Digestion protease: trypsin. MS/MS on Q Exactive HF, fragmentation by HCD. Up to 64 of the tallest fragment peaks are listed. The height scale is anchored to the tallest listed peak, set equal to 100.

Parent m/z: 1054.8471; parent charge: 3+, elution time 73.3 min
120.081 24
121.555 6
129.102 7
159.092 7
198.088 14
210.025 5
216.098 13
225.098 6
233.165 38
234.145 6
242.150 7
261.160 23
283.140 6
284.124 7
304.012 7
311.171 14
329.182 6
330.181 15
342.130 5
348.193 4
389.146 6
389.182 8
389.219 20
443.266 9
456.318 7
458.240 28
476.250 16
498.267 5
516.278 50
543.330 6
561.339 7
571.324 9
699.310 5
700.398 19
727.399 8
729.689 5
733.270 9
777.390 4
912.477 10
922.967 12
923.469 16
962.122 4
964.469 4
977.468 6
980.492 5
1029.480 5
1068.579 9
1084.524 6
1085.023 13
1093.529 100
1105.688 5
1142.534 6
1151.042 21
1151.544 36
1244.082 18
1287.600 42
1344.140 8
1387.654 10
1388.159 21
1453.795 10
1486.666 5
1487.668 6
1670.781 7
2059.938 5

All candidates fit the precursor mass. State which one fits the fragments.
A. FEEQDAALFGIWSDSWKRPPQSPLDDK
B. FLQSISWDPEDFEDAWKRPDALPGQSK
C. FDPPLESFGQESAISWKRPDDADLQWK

Final answer: B, FLQSISWDPEDFEDAWKRPDALPGQSK. Matched b and y ions by option: 0 for A, 18 for B and 0 for C.

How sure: 0.99
Interpreted peaks:
y_2 234.145
y_5 516.278
y_7 700.398
y_9 912.477
y_10 1068.579
y_13 1453.795
y_13^2+ 727.399
y_16^2+ 922.967
y_19^2+ 1093.529
y_20^2+ 1151.042
y_21^2+ 1244.082
y_22^2+ 1287.600
y_23^2+ 1344.140
y_24^2+ 1387.654
b_2 261.160
b_3 389.219
b_4 476.250
b_8 977.468
y_1-18 129.102
y_5-18 498.267
y_19-18^2+ 1084.524
y_19-17^2+ 1085.023
y_20-17^2+ 1142.534
b_4-18 458.240
b_5-18 571.324
a_2 233.165
int(QS-18) 198.088
int(QS) 216.098
int(LQ) 242.150
int(PGQ) 283.140
int(PDA) 284.124
int(LQS-18) 311.171
int(LQS) 329.182
int(DPE) 342.130
int(SWD) 389.146
int(PEDFED) 733.270
F immonium 120.081
W immonium 159.092
y_16^2+ iso1 923.469
y_20^2+ iso1 1151.544
y_24^2+ iso1 1388.159